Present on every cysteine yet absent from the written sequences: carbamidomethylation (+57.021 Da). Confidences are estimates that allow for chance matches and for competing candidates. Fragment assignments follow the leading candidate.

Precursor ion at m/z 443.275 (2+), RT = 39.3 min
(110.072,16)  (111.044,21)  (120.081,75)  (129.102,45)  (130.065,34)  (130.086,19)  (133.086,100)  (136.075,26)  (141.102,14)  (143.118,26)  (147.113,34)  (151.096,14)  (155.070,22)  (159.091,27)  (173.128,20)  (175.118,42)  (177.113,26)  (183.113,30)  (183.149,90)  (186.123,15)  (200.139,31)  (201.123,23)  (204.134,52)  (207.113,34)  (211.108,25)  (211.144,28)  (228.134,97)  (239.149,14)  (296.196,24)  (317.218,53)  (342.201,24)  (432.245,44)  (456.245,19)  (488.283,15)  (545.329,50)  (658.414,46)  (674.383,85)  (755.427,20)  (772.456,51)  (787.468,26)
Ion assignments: 147.113 is y1+; 204.134 is y2+; 317.218 is y3+; 432.245 is y4+; 545.329 is y5+; 658.414 is y6+; 772.456 is y7+; 228.134 is b2+; 129.102 is y1-H2O+; 130.086 is y1-NH3+; 186.123 is y2-H2O+; 755.427 is y7-NH3+; 211.108 is b2-NH3+; 200.139 is a2+; 342.201 is internal ILD; 456.245 is internal NILD
Possible sequences:
1. INILDIGK (65%)
2. LNIIDGLK (35%)
Another sequence also explains some of the peaks.

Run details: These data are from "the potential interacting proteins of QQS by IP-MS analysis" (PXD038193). Sample origin: Arabidopsis thaliana. Recorded for this sample: material: anthers; time: flower stage 12-15; genotype: QQS overexpression (35S:QQS-Flag); extract: anti-FLAG immunoprecipitation. The peptides result from digestion with trypsin. The peptide ions were fragmented by HCD; the mass spectrometer was LTQ.